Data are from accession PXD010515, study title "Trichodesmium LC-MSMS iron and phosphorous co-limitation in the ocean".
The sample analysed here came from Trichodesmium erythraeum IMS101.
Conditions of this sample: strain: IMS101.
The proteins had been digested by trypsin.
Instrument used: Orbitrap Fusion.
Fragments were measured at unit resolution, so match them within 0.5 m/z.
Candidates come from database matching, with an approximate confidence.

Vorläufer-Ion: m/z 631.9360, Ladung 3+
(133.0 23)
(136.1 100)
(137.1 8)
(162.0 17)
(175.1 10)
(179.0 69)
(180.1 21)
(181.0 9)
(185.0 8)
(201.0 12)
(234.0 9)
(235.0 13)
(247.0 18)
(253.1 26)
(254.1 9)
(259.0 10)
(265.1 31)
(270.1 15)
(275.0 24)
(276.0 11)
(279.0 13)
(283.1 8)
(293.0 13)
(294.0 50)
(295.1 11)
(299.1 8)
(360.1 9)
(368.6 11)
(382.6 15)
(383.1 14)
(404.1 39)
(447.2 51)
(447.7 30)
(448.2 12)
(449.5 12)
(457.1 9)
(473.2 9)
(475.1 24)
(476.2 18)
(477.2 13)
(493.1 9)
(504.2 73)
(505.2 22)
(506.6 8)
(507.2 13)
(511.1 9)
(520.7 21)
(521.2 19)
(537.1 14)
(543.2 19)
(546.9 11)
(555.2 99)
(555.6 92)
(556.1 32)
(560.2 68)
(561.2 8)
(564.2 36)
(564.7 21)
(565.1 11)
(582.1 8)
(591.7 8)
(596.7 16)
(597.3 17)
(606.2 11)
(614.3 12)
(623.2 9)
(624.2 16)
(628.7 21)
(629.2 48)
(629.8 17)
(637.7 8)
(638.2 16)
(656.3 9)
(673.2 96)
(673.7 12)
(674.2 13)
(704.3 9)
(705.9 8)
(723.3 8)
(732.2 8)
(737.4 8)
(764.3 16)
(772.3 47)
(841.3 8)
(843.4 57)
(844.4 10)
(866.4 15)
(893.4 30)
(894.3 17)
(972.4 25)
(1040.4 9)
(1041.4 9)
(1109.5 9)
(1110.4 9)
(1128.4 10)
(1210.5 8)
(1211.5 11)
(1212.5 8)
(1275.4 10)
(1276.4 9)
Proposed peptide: LRPHPYEFSM[Oxidation]YYDC[Carbamidomethyl]
Assignment confidence: near certain
Other possibilities: none close
Modifications: oxidation on M10 and carbamidomethylation on C14; Molecular formula: C86H116N20O25S2; Precursor mass error: -0.0 ppm; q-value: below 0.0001; Source protein: Glutamine synthetase (Tery_3834, Q10XZ7); Protein positions: 460-473; Organism: Trichodesmium erythraeum; Order not fixed by the main ion series: L1-R2, P3-H4, P5-Y6
Ion assignments:
179.0  y1
294.0  y2
457.1  y3
270.1  b2
504.2  b4
382.6  b6²⁺
893.4  b7
447.2  b7²⁺
1040.4  b8
520.7  b8²⁺
564.2  b9²⁺
637.7  b10²⁺
555.2  b9-H2O²⁺
253.1  b2-NH3 or b4²⁺
764.3  b6 or y11²⁺
136.1  Y immonium
505.2  b4 M+1
894.3  b7 M+1